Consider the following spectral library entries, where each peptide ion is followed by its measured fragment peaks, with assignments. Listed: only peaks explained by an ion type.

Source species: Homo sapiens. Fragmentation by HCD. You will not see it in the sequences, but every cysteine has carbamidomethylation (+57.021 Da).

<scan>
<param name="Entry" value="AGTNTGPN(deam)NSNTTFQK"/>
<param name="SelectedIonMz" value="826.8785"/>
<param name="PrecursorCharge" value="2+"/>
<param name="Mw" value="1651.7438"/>
<Mz>147.113 216.098 230.114 255.110 258.143 273.120 326.144 422.240 427.194 939.458 1054.477 1151.524 1208.548 1209.550 1309.607</Mz>
<I>0.12 0.35 0.11 0.14 0.18 0.11 0.11 0.15 0.12 0.19 0.44 1.00 0.72 0.73 0.36</I>
<annotation>"y1" "internal-TN" "b3" "internal-GTN-H2O" "y2-NH3" "internal-GTN" "b4-H2O" "y3" "b5-H2O" "y8" "y9" "y10" "y11" "y11 iso1" "y12"</annotation>
</scan>
Chance of being right: 90%

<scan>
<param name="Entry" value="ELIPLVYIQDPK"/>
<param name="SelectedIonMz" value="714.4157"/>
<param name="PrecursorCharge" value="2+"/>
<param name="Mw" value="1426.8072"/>
<Mz>101.072 102.056 129.103 130.087 136.077 147.114 183.151 211.146 215.141 225.125 243.136 244.167 310.215 356.220 473.280 487.255 520.244 536.810 586.367 600.340 763.406 862.475 975.559 1072.613</Mz>
<I>0.10 0.14 0.33 0.14 0.28 0.23 0.31 0.38 0.63 0.14 1.00 0.63 0.21 0.07 0.14 0.11 0.06 0.17 0.08 0.10 0.26 0.25 0.09 0.60</I>
<annotation>"Q immonium" "a1" "y1-H2O" "y1-NH3" "Y immonium" "y1" "internal-IP-CO" "internal-IP" "a2" "b2-H2O" "b2" "y2" "internal-PLV" "b3" "internal-PLVY" "y4" "internal-YIQD" "y9 2+" "internal-PLVYI" "y5" "y6" "y7" "y8" "y9"</annotation>
</scan>
Chance of being right: 99%

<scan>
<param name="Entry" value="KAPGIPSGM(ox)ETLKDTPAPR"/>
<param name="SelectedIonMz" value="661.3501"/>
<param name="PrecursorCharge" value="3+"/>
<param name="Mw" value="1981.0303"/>
<Mz>155.081 200.140 226.119 268.165 339.202 392.720 439.304 440.263 467.299 541.310 594.973 656.337 677.852 709.851 726.377 749.372 758.376 784.431 814.917 843.433 843.930 859.956 860.459 891.954 897.513 927.472 998.560 1451.751 1515.746</Mz>
<I>0.34 0.08 0.04 0.24 0.05 0.03 0.03 0.07 0.05 0.18 0.17 0.09 0.03 0.07 0.37 0.06 1.00 0.09 0.04 0.06 0.07 0.10 0.13 0.23 0.04 0.05 0.04 0.05 0.07</I>
<annotation>"internal-PG" "b2" "internal-APG" "internal-PGI" "internal-APGI" "y7 2+" "a5" "y4" "b5" "y5" "y17 3+" "y6" "y13-CH4SO 2+" "y13 2+" "y14-CH4SO 2+" "y14-H2O 2+" "y14 2+" "y7" "y15 2+" "y16 2+" "y16 2+ iso1" "y17-CH4SO 2+" "y17-CH4SO 2+ iso1" "y17 2+" "y8" "y18 2+" "y9" "y14-CH4SO" "y14"</annotation>
</scan>
Chance of being right: 99%

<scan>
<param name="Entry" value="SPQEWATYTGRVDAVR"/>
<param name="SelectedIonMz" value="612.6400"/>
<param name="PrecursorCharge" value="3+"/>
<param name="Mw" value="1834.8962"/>
<Mz>101.071 102.055 136.076 157.097 159.092 175.119 185.092 226.119 258.109 295.140 345.225 355.161 518.779 569.305 604.824 697.863 755.419 762.384 817.903 826.414 826.915 856.464</Mz>
<I>0.73 0.34 0.69 0.84 0.97 1.00 0.53 0.40 0.19 0.17 0.94 0.21 0.17 0.31 0.64 0.91 0.21 0.85 0.42 0.52 0.60 0.23</I>
<annotation>"Q immonium" "E immonium" "Y immonium" "a2" "W immonium" "y1" "b2" "internal-PQ" "internal-QE" "b3-H2O" "y3" "internal-PQE" "y9 2+" "y10 2+" "y11 2+" "y12 2+" "y7-NH3" "y13 2+" "y14-NH3 2+" "y14 2+" "y14 2+ iso1" "y8-NH3"</annotation>
</scan>
Chance of being right: 99%